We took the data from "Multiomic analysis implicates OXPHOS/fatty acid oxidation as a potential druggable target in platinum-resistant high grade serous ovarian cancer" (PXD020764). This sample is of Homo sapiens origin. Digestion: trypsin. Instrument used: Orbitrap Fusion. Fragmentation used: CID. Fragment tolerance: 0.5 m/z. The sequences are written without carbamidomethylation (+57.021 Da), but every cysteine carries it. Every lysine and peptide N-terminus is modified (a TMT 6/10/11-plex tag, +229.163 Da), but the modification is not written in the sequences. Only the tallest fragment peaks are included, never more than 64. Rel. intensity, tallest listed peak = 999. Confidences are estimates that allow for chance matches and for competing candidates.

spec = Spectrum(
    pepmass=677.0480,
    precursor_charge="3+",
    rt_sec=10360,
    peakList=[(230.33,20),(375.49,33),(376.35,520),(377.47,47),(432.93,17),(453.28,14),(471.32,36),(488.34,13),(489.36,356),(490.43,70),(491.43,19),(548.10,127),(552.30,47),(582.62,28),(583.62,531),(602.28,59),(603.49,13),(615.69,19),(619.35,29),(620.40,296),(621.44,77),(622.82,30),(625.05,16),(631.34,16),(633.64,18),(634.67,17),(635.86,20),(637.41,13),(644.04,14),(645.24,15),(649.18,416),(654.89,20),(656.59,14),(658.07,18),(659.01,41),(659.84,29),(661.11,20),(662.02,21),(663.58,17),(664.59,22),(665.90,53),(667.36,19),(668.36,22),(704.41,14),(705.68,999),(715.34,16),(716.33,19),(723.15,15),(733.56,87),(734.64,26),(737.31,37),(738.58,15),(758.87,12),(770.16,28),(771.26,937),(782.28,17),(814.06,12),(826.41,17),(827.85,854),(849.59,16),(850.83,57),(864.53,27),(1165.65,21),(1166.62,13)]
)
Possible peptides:
1) ENTYPFLAMIMLK [0.99]
Formula: C89[13C]8H155N17[15N]2O23S2 | Matched intensity: 85% | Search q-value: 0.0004 | From protein: FAS-associated factor 2 (FAF2, Q96CS3) | Protein positions: 227-239 | Precursor neutral mass: 2028.122 Da | Residues the ladder does not order: E1-Y4, P5-L7
Fragment ions:
y(1) 376.35
y(1) M+1 377.47
y(2)-H2O 471.32
y(2) 489.36
y(2) M+1 490.43
b(7)++ 548.10
b(8)++ 583.62
y(3) 620.40
y(3) M+1 621.44
b(9)++ 649.18
b(10)++ 705.68
y(4) 733.56
y(4) M+1 734.64
b(4) 737.31
b(11)++ 771.26
b(12)++ 827.85
y(5) 864.53
b(8) 1165.65
b(8) M+1 1166.62